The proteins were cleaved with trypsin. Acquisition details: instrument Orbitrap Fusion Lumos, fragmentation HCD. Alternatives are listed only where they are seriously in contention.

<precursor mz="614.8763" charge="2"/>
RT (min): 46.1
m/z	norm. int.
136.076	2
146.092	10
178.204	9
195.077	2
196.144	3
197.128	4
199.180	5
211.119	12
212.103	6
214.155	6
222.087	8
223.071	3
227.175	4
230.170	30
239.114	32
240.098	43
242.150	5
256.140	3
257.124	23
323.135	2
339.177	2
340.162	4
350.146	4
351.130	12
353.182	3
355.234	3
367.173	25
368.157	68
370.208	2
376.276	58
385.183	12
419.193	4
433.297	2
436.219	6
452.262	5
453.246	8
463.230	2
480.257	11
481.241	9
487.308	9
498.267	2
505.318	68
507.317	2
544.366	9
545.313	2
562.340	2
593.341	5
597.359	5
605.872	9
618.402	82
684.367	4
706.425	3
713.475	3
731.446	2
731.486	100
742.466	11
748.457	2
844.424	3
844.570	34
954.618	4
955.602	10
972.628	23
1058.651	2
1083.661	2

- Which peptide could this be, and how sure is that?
  - QQQILLEK[+229.1629] (confidence 99%)

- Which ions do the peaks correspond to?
  376.276 → y1+ +K[+229.1629]
505.318 → y2+ +E
618.402 → y3+ +L
731.486 → y4+ +L
844.570 → y5+ +I
972.628 → y6+ +Q
257.124 → b2+ +QQ
385.183 → b3+ +Q
498.267 → b4+ +I
487.308 → y2-H2O+
713.475 → y4-H2O+
954.618 → y6-H2O+
955.602 → y6-NH3+
1083.661 → y7-NH3+
239.114 → b2-H2O+
240.098 → b2-NH3+
367.173 → b3-H2O+
368.157 → b3-NH3+
480.257 → b4-H2O+
481.241 → b4-NH3+
593.341 → b5-H2O+
706.425 → b6-H2O+
605.872 → p-H2O++
199.180 → int. IL-CO
214.155 → int. QI-CO
227.175 → int. IL
242.150 → int. QI
355.234 → int. QIL
370.208 → int. QQI
230.170 → intact tag

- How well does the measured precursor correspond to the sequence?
  With a calculated m/z of 614.8768, the error comes to -0.8 ppm.

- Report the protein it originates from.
  Solute carrier family 4 (anion exchanger), member 1, adaptor protein (Slc4a1ap, E9PX68), residues 244 to 251.

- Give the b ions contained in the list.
  b2, b3 and b4.

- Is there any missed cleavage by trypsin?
  Zero.